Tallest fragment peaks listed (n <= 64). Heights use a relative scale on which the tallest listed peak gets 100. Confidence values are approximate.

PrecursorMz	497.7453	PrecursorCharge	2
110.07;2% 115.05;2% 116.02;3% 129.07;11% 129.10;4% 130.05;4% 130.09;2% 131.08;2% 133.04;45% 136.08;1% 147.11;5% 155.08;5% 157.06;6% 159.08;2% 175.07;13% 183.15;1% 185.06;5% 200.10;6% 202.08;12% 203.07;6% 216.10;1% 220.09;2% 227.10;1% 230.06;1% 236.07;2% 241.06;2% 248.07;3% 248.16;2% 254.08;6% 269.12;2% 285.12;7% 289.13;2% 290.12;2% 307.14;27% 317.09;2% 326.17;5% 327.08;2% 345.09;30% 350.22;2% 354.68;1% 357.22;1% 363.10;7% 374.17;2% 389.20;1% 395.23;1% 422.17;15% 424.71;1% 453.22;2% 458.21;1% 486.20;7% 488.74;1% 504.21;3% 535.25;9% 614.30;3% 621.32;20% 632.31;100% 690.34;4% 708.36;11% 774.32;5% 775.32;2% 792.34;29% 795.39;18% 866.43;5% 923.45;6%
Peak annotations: {"y(1)": 147.11, "y(2)": 248.16, "y(3)": 395.23, "y(5)": 621.32, "y(6)": 708.36, "y(6)^2+": 354.68, "y(7)": 795.39, "y(8)": 866.43, "y(9)": 923.45, "b(2)": 129.07, "b(3)": 200.10, "b(5)": 374.17, "y(1)-H2O": 129.10, "y(1)-NH3": 130.09, "y(6)-H2O": 690.34, "y(8)-H2O^2+": 424.71, "y(9)-H2O^2+": 453.22, "b(4)-H2O": 269.12, "parent-H2O^2+": 488.74, "int GAS": 216.10}
Proposed peptides:
* AGASSPEFTK [99%]
PTMs: none
Chemical formula: C43H67N11O16
Theoretical neutral mass: 993.4767 Da
Explained intensity: 21%
Backbone bonds with an ion: 8 of 9
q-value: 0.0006
Protein's organism: Homo sapiens
Measured neutral mass: 993.476 Da
Cleavage: one end was not made by the enzyme
Order not shown by the fragments: P6-E7

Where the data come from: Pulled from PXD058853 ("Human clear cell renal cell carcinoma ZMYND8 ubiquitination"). Material from Homo sapiens was analysed. Sample details: strain: HEK293T; material: cell lysate immunoprecipitate; genotype: overexpression of tagged ZMYND8, ubiquitin and SPOP. Digestion enzyme: trypsin. Acquisition instrument: LTQ Orbitrap Elite. Fragment m/z values are singly charged equivalents where a charge could be assigned, and as recorded otherwise.